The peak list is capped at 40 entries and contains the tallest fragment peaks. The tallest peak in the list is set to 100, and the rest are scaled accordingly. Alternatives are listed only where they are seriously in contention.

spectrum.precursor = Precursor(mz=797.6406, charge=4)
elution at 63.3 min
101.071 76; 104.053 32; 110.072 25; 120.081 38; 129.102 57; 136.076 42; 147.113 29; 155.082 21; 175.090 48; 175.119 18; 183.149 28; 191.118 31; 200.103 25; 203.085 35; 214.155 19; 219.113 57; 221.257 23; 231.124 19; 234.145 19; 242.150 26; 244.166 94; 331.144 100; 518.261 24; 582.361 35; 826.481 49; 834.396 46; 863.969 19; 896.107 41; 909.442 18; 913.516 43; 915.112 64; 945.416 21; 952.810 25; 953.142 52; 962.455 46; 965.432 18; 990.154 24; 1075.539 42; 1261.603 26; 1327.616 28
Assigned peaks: imm(Q) (101.07), imm(M) (104.05), imm(F) (120.08), y1-H2O (129.10), imm(Y) (136.08), y1 (147.11), internal-GP (155.08), a2 (175.09), internal-AQ (200.10), b2 (203.09), internal-QL-CO (214.16), internal-QL (242.15), y2 (244.17), b3 (331.14), y5 (582.36), y7 (826.48), y24(3+) (896.11), y8 (913.52), y25(3+) (915.11), y26(3+) (952.81), y26(3+) M+1 (953.14)
Ranking:
1. MAQLGPISDAKENPYGEDDNKSPFPLQPK via the M+1 peak (prob. 85%)
Molecular formula: C140H216N36O47S | Monoisotopic mass: 3185.5339 Da | Matched intensity: 64% | Bond coverage: 9 of 28 | Protein match: Integrator complex subunit 14 (INTS14, Q96SY0) | Protein positions: 366-394 | Protein's organism: Homo sapiens | Measured neutral mass: 3186.533 Da (M+1 peak) | Stretches of unproven order: M1-A2, P6-K21, P23-F24, P25-Q27

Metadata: The sample was taken from Homo sapiens. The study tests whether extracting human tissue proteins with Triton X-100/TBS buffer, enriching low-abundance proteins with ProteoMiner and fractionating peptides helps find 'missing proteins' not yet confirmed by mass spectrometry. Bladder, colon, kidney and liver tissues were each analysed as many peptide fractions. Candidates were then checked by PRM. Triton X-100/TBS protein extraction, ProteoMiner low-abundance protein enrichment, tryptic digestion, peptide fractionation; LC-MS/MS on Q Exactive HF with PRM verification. The sample: material: kidney tissue; method: LC-MS/MS, Q Exactive HF. Enzyme used for proteolysis: trypsin. Acquired with HCD fragmentation.